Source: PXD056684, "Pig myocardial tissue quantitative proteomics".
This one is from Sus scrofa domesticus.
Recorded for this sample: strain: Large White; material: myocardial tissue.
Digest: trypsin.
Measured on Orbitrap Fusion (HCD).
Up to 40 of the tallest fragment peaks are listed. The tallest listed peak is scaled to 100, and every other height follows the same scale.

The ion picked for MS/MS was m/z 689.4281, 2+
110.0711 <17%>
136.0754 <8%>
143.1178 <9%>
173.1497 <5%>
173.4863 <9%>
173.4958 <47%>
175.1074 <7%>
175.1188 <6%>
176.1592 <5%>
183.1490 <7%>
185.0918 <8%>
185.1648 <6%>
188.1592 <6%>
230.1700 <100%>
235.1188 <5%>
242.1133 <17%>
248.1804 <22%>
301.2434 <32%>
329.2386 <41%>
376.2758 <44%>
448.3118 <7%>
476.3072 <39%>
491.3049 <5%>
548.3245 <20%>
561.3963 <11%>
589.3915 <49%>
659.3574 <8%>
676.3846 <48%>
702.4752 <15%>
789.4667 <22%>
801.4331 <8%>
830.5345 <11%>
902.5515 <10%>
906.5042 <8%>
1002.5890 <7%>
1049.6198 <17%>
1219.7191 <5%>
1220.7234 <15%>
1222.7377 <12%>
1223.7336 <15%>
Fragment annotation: intact tag = 230.1700; a1+ = 301.2434; b1+ = 329.2386; y1+ = 376.2758; a2+ = 448.3118; b2+ = 476.3072; y2+ = 491.3049; y3+ = 548.3245; a3+ = 561.3963; b3+ = 589.3915; y4-NH3+ = 659.3574; y4+ = 676.3846; b4+ = 702.4752; y5+ = 789.4667; b5+ = 830.5345; y6+ = 902.5515; b7+ = 1002.5890; y7+ = 1049.6198
Best match: [TMT6plex]-VFLIQGDK[TMT6plex]
Confidence: 99%
Not ruled out: n/a
Modified residues: a TMT 6/10/11-plex tag on the N-terminus and a TMT 6/10/11-plex tag on K8; Theoretical neutral mass: 1376.8433 Da; Precursor mass error: -1.2 ppm; Matched intensity: 66%; Cleavages seen: 7 of 7; Protein match: Hemopexin (HPX, P50828); Position in protein: 110-117; Taxon: Sus scrofa